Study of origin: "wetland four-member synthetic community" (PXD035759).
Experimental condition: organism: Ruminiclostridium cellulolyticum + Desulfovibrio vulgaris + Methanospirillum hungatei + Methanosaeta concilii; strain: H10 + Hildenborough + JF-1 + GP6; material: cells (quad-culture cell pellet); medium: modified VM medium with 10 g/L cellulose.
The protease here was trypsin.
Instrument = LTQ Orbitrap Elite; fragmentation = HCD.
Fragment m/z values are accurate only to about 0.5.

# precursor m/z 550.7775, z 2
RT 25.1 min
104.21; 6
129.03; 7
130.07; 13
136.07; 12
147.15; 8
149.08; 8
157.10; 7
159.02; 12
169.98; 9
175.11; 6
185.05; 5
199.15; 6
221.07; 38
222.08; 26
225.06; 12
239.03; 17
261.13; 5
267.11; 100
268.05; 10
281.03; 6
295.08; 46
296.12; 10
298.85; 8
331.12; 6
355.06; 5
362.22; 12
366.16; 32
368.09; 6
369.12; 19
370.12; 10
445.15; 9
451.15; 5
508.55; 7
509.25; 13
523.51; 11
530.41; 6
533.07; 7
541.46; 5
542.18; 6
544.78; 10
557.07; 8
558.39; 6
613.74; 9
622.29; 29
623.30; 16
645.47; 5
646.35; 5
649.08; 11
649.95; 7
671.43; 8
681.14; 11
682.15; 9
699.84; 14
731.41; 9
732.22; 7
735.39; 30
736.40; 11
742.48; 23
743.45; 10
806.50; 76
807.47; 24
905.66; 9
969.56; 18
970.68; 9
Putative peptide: MYAIIM(ox)TGGK, probability 0.99
Molecular formula: C48H81N11O14S2; Theoretical neutral mass: 1099.5406 Da; Mass error: -0.1 ppm; Matched intensity: 51%; Cleavages seen: 8 of 9; Protein: Large ribosomal subunit protein bL21 (rplU, B8I176); Position in protein: 1-10; Precursor neutral mass: 1099.540 Da
Annotated peaks:
104.21; 6 = none
129.03; 7 = y1-H2O
130.07; 13 = y1-NH3
136.07; 12 = imm. Y
147.15; 8 = y1
149.08; 8 = none
157.10; 7 = none
159.02; 12 = none
169.98; 9 = none
175.11; 6 = none
185.05; 5 = none
199.15; 6 = none
221.07; 38 = none
222.08; 26 = none
225.06; 12 = none
239.03; 17 = none
261.13; 5 = y3
267.11; 100 = a2
268.05; 10 = none
281.03; 6 = none
295.08; 46 = b2
296.12; 10 = none
298.85; 8 = none
331.12; 6 = none
355.06; 5 = none
362.22; 12 = y4
366.16; 32 = b3
368.09; 6 = none
369.12; 19 = none
370.12; 10 = none
445.15; 9 = none
451.15; 5 = none
508.55; 7 = none
509.25; 13 = y5
523.51; 11 = none
530.41; 6 = none
533.07; 7 = none
541.46; 5 = none
542.18; 6 = none
544.78; 10 = none
557.07; 8 = none
558.39; 6 = none
613.74; 9 = none
622.29; 29 = y6
623.30; 16 = y6 isotope
645.47; 5 = none
646.35; 5 = none
649.08; 11 = none
649.95; 7 = none
671.43; 8 = none
681.14; 11 = none
682.15; 9 = none
699.84; 14 = none
731.41; 9 = none
732.22; 7 = none
735.39; 30 = y7
736.40; 11 = y7 isotope
742.48; 23 = none
743.45; 10 = none
806.50; 76 = y8
807.47; 24 = y8 isotope
905.66; 9 = none
969.56; 18 = y9
970.68; 9 = y9 isotope